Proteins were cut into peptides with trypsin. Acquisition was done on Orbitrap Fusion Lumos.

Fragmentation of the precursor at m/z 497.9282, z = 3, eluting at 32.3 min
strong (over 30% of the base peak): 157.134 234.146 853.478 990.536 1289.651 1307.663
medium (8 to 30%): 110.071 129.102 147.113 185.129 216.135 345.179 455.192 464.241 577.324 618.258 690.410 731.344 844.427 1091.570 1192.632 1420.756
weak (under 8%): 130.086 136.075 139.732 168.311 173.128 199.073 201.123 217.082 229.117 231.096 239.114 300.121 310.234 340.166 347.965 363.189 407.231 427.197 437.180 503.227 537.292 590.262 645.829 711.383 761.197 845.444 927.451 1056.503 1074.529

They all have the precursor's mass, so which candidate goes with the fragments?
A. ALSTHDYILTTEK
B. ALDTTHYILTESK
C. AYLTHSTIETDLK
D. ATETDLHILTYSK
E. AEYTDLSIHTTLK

Best fit: B
Matched b and y ions by option: 4 for A, 13 for B, 2 for C, 3 for D and 2 for E.

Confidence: 99%
Peaks accounted for: 110.07 H immonium | 129.10 y1-H2O | 130.09 y1-NH3 | 136.08 Y immonium | 147.11 y1 | 157.13 a2 | 185.13 b2 | 199.07 internal DT-H2O | 216.14 y2-H2O | 217.08 internal DT | 234.15 y2 | 239.11 internal TH | 340.17 internal TTH | 345.18 y3-H2O | 363.19 y3 | 455.19 internal DTTH | 464.24 y4 | 503.23 internal TTHY | 537.29 y9-H2O++ | 577.32 y5 | 645.83 y11-NH3++ | 690.41 y6 | 853.48 y7 | 990.54 y8 | 1074.53 y9-NH3 | 1091.57 y9 | 1192.63 y10 | 1289.65 y11-H2O | 1307.66 y11 | 1420.76 y12